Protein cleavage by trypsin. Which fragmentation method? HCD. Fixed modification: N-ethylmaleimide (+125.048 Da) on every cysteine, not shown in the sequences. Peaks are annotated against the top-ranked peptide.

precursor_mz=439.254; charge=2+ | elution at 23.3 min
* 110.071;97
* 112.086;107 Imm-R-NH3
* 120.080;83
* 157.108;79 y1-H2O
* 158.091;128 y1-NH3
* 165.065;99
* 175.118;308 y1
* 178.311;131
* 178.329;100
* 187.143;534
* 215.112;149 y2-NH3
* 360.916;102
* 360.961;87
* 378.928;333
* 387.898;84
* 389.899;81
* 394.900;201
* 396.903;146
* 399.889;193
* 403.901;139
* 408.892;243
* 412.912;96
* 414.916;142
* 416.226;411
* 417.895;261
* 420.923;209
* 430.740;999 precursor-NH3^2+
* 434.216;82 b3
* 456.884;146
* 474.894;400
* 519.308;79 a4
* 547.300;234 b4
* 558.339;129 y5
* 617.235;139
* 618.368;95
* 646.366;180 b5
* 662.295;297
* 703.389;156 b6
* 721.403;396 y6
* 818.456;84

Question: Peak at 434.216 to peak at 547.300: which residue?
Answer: The residue matching the gap of 113.084 is leucine or isoleucine (L/I), residue mass 113.084.

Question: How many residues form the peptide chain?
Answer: 7 residues.

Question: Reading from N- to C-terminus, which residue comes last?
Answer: The residue is arginine (R).

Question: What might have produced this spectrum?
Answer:
1) RYNIVGR	0.99

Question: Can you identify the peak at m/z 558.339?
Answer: That's y5 at m/z 558.339, in other words the last 5 residues (NIVGR), charge 1+.

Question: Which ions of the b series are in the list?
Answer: b3, b4, b5 and b6.